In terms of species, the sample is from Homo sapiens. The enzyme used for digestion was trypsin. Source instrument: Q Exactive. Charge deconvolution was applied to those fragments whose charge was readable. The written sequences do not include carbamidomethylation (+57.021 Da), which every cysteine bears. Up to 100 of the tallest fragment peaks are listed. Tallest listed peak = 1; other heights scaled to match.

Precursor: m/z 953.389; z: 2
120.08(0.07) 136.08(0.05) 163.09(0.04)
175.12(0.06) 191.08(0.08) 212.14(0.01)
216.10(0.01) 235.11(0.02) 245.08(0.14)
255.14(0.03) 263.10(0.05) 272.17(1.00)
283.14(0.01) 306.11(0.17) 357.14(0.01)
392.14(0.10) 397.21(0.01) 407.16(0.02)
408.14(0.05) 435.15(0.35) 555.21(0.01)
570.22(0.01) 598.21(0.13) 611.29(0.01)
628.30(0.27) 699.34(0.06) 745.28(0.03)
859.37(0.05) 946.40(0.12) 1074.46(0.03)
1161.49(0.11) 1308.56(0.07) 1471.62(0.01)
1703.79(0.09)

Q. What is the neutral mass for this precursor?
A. Subtract 1.00728 from the m/z and multiply the result by 2: 1904.763 Da.

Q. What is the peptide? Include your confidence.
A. [+43.0058]-FDEYFSQSCAPGSDPR, 0.90

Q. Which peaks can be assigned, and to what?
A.
175.12 y1 +R
272.17 y2 +P
628.30 y6
699.34 y7 +A
859.37 y8 +C
946.40 y9 +S
1074.46 y10 +Q
1161.49 y11 +S
1308.56 y12 +F
1471.62 y13 +Y
191.08 b1 +[+43.0058]-F
306.11 b2 +D
435.15 b3 +E
598.21 b4 +Y
745.28 b5 +F
255.14 y2-17
163.09 a1
407.16 a3
570.22 a4
216.10 int. SQ
235.11 int. FS
245.08 int. DE
357.14 int. PGSD
408.14 int. DEY
555.21 int. DEYF
120.08 imm F
136.08 imm Y

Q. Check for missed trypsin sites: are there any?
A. No missed sites.

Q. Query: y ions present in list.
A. y1, y2, y6, y7, y8, y9, y10, y11, y12 and y13.